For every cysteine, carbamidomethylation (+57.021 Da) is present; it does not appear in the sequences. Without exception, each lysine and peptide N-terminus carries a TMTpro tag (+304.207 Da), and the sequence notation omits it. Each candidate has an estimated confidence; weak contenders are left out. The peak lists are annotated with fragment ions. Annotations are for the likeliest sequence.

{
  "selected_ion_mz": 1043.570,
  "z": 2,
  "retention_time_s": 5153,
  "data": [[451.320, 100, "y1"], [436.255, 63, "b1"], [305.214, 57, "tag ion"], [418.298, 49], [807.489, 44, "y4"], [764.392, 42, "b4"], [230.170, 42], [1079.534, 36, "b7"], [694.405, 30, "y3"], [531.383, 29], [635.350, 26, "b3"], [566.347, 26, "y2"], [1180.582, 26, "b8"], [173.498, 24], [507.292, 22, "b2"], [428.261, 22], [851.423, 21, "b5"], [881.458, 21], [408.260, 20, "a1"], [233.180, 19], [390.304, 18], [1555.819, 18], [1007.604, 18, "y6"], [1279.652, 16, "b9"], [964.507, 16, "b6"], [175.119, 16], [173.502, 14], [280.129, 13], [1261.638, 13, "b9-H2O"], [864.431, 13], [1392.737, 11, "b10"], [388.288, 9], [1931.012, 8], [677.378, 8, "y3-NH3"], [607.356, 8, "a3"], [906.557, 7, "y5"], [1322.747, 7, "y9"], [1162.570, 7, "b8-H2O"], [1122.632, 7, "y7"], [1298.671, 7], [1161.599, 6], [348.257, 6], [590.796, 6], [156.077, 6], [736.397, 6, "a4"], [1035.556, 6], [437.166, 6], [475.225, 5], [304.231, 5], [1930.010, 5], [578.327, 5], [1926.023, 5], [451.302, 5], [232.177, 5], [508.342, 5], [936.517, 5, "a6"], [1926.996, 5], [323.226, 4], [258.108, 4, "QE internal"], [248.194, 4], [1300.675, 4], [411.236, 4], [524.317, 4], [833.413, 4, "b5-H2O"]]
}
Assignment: MAQESLDTVLQDK
Match probability: 99%
Other contenders: none close
Formula: C77[13C]14H154N18[15N]4O30S | Calculated monoisotopic mass: 2085.1273 Da | Explained intensity: 61% | Taxon: Rattus norvegicus | Order not shown by the fragments: none

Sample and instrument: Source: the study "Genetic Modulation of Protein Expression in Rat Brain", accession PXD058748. The biological material was derived from Rattus norvegicus. Experimental condition: material: whole brain. Digestion of the proteins employed trypsin. Fragmentation by HCD; spectra measured on Orbitrap Fusion.